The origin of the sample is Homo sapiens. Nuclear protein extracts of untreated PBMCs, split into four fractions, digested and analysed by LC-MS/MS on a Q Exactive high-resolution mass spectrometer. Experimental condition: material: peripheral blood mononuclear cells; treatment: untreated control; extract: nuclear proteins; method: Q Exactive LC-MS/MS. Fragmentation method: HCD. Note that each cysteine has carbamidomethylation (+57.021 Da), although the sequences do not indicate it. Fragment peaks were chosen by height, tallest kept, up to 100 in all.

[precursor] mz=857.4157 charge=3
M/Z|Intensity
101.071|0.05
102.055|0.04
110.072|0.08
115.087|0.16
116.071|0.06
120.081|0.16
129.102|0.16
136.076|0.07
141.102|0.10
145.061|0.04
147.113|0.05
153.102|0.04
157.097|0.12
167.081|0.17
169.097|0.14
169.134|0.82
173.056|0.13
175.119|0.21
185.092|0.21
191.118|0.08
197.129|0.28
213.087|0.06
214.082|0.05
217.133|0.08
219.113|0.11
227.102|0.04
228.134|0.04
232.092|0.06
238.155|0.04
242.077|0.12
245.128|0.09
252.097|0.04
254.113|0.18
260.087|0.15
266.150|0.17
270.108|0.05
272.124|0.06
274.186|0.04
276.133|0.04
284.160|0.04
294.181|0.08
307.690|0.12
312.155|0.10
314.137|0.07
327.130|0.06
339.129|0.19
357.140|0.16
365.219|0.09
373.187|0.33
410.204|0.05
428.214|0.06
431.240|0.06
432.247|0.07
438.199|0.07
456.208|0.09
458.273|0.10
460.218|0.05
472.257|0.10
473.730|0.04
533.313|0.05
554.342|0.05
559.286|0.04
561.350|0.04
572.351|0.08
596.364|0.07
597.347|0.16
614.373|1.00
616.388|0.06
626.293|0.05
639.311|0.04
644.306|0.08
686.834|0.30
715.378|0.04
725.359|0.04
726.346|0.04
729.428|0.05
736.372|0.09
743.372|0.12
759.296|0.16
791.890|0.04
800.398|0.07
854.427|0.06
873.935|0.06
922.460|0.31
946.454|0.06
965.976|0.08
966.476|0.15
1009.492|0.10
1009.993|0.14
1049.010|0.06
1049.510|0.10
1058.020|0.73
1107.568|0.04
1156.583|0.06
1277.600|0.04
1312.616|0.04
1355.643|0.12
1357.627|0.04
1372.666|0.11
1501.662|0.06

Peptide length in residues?
24 residues.

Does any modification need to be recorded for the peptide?
Nope.

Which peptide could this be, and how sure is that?
DGSPVPSSPFQVPVTEGCDPSRVR - high

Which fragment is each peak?
y1 (175.119), y2 (274.186), y5 (614.373), y5++ (307.690), y8 (946.454), y8++ (473.730), y12 (1372.666), y12++ (686.834), y13++ (736.372), y14++ (800.398), y15++ (873.935), y16++ (922.460), y17++ (965.976), y18++ (1009.492), y19++ (1058.020), b2 (173.056), b3 (260.087), b4 (357.140), b5 (456.208), y5-H2O (596.364), y5-NH3 (597.347), y12-NH3 (1355.643), y14-NH3++ (791.890), y19-H2O++ (1049.010), y19-NH3++ (1049.510), b3-H2O (242.077), b4-H2O (339.129), b5-H2O (438.199), a2 (145.061), a3 (232.092), a5 (428.214), internal-SP-CO (157.097), internal-SP-H2O (167.081), internal-PV-CO (169.134), internal-SP (185.092), internal-PV (197.129), internal-DP (213.087), internal-PF-CO (217.133), internal-QV (228.134), internal-PF (245.128), internal-PSS-H2O (254.113), internal-SPV-H2O (266.150), internal-PSS (272.124), internal-FQ (276.133), internal-SPV (284.160), internal-PVP (294.181), internal-PFQ (373.187), internal-SPFQ (460.218), internal-PFQV (472.257), internal-PSSPFQ (644.306), Imm-Q (101.071), Imm-E (102.055), Imm-F (120.081), y17++ M+1 (966.476), y18++ M+1 (1009.993)

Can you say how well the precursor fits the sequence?
Calculation gives m/z 857.4150, hence an error of +0.8 ppm.

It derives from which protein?
Filamin-A (FLNA, P21333), residues 1336 to 1359.

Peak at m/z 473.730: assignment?
The peak at m/z 473.730 is the ion y8++, which here means the last 8 residues (GCDPSRVR), charge 2+.